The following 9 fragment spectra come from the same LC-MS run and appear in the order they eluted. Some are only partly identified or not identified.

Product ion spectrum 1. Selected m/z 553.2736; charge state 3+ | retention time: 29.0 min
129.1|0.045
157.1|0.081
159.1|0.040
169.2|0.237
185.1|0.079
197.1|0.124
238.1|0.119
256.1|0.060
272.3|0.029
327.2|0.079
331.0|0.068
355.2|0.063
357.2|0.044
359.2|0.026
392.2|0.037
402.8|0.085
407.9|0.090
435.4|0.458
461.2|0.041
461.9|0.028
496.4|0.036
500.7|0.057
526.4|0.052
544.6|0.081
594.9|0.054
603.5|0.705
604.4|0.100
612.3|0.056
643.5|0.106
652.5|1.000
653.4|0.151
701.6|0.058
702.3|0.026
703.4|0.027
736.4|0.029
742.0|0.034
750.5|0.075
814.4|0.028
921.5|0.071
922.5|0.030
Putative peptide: ASPVPGPGT[Phospho]PTRTPSR - 85%; ASPVPGPGTPTRT[Phospho]PSR - 5%
Positional isomers that this scan does not fully resolve.
Fragment matches (top candidate): y1-H2O (157.1), b2 (159.1), b3-H2O (238.1), b3 (256.1), b4 (355.2), y3 (359.2), y12-H3PO4^3 or y11^3 (402.8), y7^2 (407.9), y12^3 (435.4), y10-H3PO4^2 (526.4), y12-H3PO4^2 or y11^2 (603.5), y12-H2O^2 (643.5), y12^2 (652.5), y14-H3PO4^2 (701.6), y14^2 (750.5), y7 (814.4)

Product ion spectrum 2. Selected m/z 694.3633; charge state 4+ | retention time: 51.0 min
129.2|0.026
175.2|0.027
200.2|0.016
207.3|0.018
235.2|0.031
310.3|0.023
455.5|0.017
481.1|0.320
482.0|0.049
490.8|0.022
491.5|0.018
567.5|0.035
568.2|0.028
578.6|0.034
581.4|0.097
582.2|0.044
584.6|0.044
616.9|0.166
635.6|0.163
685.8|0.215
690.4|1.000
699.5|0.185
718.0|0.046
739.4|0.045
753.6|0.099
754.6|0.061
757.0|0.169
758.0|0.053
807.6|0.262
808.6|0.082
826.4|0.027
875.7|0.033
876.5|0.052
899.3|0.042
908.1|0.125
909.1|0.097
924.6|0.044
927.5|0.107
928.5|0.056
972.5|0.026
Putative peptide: LAGRDLLSTPHTN[Deamidated]GAPPDSGFLRPQR - 95%
Fragment matches: y1 (175.2), y8^2 (481.1), b11^2 (581.4), y17^3 (616.9), y11^2 (635.6), y13^2 (699.5), b14^2 (718.0), b7 (739.4), b15^2 (753.6), y14^2 (757.0), y15^2 (807.6), b8 (826.4), b18^2 (908.1), y17^2 (924.6), b9 (927.5), b9 iso1 (928.5)

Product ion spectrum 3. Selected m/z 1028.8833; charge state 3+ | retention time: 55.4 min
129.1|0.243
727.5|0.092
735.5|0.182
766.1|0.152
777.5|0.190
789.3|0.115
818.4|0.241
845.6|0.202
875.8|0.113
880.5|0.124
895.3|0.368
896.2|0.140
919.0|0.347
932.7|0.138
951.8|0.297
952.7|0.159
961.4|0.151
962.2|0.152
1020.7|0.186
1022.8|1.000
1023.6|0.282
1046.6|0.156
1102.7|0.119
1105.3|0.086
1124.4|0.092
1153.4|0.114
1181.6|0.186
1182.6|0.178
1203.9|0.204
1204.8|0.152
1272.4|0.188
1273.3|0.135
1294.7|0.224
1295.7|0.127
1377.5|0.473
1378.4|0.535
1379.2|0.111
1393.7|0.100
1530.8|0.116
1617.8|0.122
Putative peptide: NSKPIHTTILNPHVHVIGEDAACIAYIR selected as M+2 - 95%
Fragment matches: b13^2 (727.5), y20^3 or b20^3 (735.5), y14^2 (766.1), b15^2 (845.6), y8 (880.5), b16^2 (895.3), y25^3 (919.0), y17^2 or b26^3 (932.7), b17^2 (951.8), y26^3 (961.4), y20^2 (1102.7), y10 (1124.4), y21^2 (1153.4), y11 (1181.6), y22^2 (1203.9), y23^2 or b24-H2O^2 (1272.4), y12 (1294.7), y12 iso1 (1295.7), y25^2 (1377.5), y13 (1393.7), y14 (1530.8)

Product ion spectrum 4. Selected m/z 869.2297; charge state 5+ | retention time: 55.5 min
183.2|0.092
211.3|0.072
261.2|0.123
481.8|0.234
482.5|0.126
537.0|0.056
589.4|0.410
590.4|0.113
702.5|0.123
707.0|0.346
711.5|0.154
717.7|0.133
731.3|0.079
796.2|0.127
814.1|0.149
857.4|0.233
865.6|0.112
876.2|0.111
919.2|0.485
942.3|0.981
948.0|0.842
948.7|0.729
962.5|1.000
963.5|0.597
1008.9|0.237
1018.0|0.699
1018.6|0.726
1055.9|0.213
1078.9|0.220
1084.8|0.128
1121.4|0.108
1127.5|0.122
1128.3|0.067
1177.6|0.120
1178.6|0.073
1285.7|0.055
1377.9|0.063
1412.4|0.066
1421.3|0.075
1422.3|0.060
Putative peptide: AQQSTERDGAPHLQAPPRPSEDAEGQSPLLSQPYIPSTER selected as M+1 - 90%
Fragment matches: b2-NH3 (183.2), y8^2 (481.8), y9-H2O^2 (537.0), y5 (589.4), y5 iso1 (590.4), y6 (702.5), b15^2 (796.2), b23^3 (814.1), b24^3 (857.4), y7 (865.6), b25^3 (876.2), b26^3 (919.2), b27^3 (948.0), y8 (962.5), y8 iso1 (963.5), b29^3 (1018.0), b30^3 (1055.9), b31^3 (1084.8), b21^2 or b32^3 (1127.5), y10 (1177.6), y10 iso1 (1178.6), b26^2 (1377.9), b27^2 (1421.3)

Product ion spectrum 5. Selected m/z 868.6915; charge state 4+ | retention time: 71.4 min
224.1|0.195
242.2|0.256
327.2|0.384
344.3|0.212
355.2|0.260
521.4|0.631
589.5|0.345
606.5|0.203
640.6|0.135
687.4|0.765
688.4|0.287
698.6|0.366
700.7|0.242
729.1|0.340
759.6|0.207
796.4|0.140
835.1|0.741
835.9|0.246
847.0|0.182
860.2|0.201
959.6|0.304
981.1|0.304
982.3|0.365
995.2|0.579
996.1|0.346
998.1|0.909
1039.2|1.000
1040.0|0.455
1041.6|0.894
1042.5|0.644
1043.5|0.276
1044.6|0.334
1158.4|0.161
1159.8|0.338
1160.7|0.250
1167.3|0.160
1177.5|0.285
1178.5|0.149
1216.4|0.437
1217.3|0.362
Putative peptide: RLNNLSPASHLASSS[Phospho]PPPGLPSGLPSGLPSGSPSR - 20%; RLNNLS[Phospho]PASHLASSSPPPGLPSGLPSGLPSGSPSR - 15%; RLNNLSPAS[Phospho]HLASSSPPPGLPSGLPSGLPSGSPSR - 10%; RLNNLSPASHLAS[Phospho]SSPPPGLPSGLPSGLPSGSPSR - 5%
Positional isomers that this scan does not fully resolve.
Fragment matches (top candidate): a2 (242.2), y7^2 (344.3), y11^2 (521.4), y13^2 (606.5), y7 (687.4), y7 iso1 (688.4), b6 or y15^2 (698.6), b15-H3PO4^2 (759.6), b19^2 (982.3), b20^2 (1039.2), y11 (1041.6), y11 iso1 (1042.5), b23^2 (1159.8), b24-H3PO4^2 (1167.3), b24^2 (1216.4)

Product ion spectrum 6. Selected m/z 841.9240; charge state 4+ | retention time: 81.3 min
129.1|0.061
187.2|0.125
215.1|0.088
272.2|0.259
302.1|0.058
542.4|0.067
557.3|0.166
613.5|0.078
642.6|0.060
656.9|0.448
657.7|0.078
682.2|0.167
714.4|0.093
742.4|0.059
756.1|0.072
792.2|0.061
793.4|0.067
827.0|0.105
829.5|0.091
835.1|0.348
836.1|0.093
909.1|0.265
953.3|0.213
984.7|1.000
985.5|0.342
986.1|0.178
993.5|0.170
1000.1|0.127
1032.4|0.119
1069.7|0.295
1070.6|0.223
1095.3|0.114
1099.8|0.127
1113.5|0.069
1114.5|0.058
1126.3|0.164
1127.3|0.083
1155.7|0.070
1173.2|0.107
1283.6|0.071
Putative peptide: TLSPSEEAQGLLGLPSMAAEVEAPRDHLAAM[Oxidation]R selected as M+1 - 90%
Fragment matches: a2 (187.2), b2 (215.1), b3 (302.1), b11^2 (557.3), y18^3 (656.9), y6 (714.4), y13^2 (756.1), y15^2 (827.0), y7 (829.5), y18^2 (984.7), y8 (985.5), y20^2 (1069.7), b11 (1113.5), b11 iso1 (1114.5), y21^2 (1126.3), b13 (1283.6)

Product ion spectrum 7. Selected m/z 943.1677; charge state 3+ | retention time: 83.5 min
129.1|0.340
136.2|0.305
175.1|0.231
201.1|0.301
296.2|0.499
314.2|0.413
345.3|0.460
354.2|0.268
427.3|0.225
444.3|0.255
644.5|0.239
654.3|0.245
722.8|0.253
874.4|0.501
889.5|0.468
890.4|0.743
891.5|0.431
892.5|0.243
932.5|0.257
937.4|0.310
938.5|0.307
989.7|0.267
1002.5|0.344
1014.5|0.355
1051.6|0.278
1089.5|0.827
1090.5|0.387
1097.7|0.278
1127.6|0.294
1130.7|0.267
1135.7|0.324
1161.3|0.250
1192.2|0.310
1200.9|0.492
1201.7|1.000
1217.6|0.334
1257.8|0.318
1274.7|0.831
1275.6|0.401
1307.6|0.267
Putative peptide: ISILPQKPYN[Deamidated]DIGIGQSQDDSIVGLR - 50%; ISILPQ[Deamidated]KPYNDIGIGQSQDDSIVGLR - 30%
Positional isomers that this scan does not fully resolve.
Fragment matches (top candidate): immonium Y (136.2), y1 (175.1), b2 (201.1), b3-H2O (296.2), b3 (314.2), y3 (345.3), b4 (427.3), y4 (444.3), y6 (644.5), y14^2 (722.8), y8 (874.4), p-H2O^3 (937.4), y9 (1002.5), y10 (1089.5), y10 iso1 (1090.5), y22^2 (1200.9), y11 (1217.6), y23^2 (1257.8), y12 (1274.7), y12 iso1 (1275.6)

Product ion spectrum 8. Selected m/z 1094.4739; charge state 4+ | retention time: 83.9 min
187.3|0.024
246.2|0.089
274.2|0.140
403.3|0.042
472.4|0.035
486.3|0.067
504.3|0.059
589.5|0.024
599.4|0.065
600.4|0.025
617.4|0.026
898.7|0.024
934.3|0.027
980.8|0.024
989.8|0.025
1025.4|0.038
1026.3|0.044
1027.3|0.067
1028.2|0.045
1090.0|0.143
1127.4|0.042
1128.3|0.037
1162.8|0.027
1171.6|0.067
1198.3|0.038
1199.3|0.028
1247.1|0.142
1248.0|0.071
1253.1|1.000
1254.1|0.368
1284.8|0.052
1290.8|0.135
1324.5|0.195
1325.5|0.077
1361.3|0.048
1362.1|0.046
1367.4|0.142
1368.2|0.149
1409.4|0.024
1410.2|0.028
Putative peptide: SWETLPFGHTHFDYSGDAASIWASGGHMDQMMFSDHSTK selected as M+3 - 85%
Fragment matches: a2 (246.2), b2 (274.2), b3 (403.3), y4 (472.4), b4-H2O (486.3), b4 (504.3), a5 (589.5), b5-H2O (599.4), b5-H2O iso1 (600.4), b5 (617.4), y16^2 (898.7), b17^2 (989.8), y20^2 (1127.4), y21^2 (1162.8), y32^3 (1171.6), y22^2 (1198.3), y37^3 (1367.4)

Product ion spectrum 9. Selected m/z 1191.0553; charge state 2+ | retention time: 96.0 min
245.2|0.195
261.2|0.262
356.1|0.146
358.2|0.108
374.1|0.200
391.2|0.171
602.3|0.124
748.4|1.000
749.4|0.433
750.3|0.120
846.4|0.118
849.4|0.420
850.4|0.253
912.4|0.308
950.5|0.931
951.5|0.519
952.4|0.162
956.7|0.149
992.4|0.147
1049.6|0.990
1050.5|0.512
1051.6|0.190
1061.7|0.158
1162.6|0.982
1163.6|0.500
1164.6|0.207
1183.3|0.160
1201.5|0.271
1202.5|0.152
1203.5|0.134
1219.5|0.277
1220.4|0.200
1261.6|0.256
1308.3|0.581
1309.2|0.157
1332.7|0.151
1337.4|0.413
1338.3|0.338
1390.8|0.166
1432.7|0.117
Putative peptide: EM[Oxidation]LAGCGAGT[Dehydrated]CQVIVTTPMEMLK - 20%; E[Dehydrated]M[Oxidation]LAGCGAGTCQVIVTTPMEMLK - 15%
Positional isomers that this scan does not fully resolve.
Fragment matches (top candidate): y3 (391.2), y6 (748.4), y7 (849.4), y7 iso1 (850.4), y8 (950.5), y8 iso1 (951.5), b11 (992.4), y9 (1049.6), y9 iso1 (1050.5), y10 (1162.6), y10 iso1 (1163.6), b13-H2O (1201.5), b13 (1219.5), b13 iso1 (1220.4), y11 (1261.6)

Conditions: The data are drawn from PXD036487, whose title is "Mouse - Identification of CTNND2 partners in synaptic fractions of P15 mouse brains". The sample comes from Mus musculus. Experimental condition: strain: Swiss; material: brain synaptic membrane fraction; time: postnatal day 15. For digestion, trypsin was used. MS/MS on Orbitrap Fusion, fragmentation by HCD. Fragment m/z values are accurate only to about 0.5.